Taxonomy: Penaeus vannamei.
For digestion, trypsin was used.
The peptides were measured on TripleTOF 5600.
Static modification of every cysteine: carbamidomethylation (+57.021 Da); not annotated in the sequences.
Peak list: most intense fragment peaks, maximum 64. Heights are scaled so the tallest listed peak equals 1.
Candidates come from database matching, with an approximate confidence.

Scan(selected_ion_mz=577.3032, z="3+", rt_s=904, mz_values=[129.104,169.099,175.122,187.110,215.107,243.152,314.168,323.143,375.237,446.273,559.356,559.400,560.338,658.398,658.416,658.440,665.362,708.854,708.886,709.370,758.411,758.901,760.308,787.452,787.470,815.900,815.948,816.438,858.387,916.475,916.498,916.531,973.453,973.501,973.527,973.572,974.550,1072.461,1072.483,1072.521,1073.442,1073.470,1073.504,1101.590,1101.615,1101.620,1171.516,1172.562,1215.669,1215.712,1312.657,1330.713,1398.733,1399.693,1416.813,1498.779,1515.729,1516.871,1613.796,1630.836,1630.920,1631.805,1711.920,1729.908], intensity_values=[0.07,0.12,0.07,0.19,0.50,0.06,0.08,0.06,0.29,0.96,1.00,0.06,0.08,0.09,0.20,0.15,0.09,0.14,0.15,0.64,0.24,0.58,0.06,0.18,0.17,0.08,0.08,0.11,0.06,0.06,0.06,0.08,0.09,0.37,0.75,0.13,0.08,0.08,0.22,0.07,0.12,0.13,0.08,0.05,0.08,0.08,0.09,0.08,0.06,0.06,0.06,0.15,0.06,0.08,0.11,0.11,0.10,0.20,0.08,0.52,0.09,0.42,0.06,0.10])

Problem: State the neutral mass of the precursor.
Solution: 1728.888 Da = 3 × (m/z − 1.00728).

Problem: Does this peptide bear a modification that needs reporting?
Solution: Negative.

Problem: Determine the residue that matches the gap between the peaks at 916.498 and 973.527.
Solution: With a residue mass of 57.021, glycine (G) matches the gap of 57.029.

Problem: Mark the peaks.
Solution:
175.122: y1
375.237: y3
446.273: y4
559.356: y5
658.416: y6
787.470: y7
916.498: y8
973.527: y9
1101.620: y10
1215.669: y11
665.362: y12²⁺
708.886: y13²⁺
758.411: y14²⁺
1630.836: y15
815.900: y15²⁺
215.107: b2
314.168: b3
1072.483: b10
1171.516: b11
1312.657: y12-NH3
1398.733: y13-H2O
1399.693: y13-NH3
1498.779: y14-NH3
1613.796: y15-NH3
187.110: a2
1729.908: precursor
1073.470: b10+i

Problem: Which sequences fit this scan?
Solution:
  VDVSNNKGEEVLATVR 0.99

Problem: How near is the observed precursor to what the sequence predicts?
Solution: The theoretical m/z is 577.3075, which gives an error of -7.4 ppm.

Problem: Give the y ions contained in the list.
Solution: y1, y3, y4, y5, y6, y7, y8, y9, y10, y11, y12, y13, y14 and y15.

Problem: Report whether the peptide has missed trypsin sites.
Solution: The sequence shows 1: after K7.